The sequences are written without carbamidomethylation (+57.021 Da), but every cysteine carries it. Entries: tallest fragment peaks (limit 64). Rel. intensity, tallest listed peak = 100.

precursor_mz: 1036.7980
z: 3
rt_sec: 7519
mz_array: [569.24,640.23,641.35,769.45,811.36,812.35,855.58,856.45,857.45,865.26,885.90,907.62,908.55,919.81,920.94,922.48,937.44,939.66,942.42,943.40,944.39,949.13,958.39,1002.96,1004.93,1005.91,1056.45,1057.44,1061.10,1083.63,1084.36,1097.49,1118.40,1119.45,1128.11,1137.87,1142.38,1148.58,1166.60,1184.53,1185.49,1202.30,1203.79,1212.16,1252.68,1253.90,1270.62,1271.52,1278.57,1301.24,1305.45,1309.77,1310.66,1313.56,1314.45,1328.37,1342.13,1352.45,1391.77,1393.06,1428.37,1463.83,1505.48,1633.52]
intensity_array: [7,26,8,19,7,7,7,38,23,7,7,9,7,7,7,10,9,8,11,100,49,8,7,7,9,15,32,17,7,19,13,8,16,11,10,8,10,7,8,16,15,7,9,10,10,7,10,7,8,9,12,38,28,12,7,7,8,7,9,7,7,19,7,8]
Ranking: {"VDEFPLCGHM(+15.99)VSDEYEQLSSEALEAAR(+10.01)": "99%"}
Calculated mass: 3107.3728 Da | Precursor error: -0.2 ppm | Intensity explained: 56% | Protein: Large ribosomal subunit protein uL16 (RPL10, P27635) | Protein positions: 43-69 | Order not fixed by the main ion series: V1-E3, P5-M10, V11-Y15, L23-E24, A25-R27
Interpreted peaks: 943.40 -> y9 | 944.39 -> y9 M+1 | 856.45 -> y8 | 1309.77 -> y23^2+ | 1056.45 -> y10 | 640.23 -> y6 | 857.45 -> y8 M+1 | 1083.63 -> b18^2+ | 769.45 -> y7 | 1057.44 -> y10 M+1 | 1184.53 -> y11 | 1118.40 -> b19-NH3^2+ or b19-H2O^2+ | 1185.49 -> y11 M+1 | 1313.56 -> y12 | 1270.62 -> b22^2+ | 922.48 -> y24^3+ | 1391.77 -> b24^2+ | 1166.60 -> y11-H2O | 641.35 -> y6 M+1 | 1314.45 -> y12 M+1 | 569.24 -> y5 | 1202.30 -> b10

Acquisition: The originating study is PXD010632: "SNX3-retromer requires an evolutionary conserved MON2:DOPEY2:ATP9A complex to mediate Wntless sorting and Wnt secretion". The sample derives from Homo sapiens. Protein digestion was performed with trypsin. The mass spectrometer used was LTQ Orbitrap Velos, with CID as the fragmentation method. Fragment tolerance: 0.5 m/z.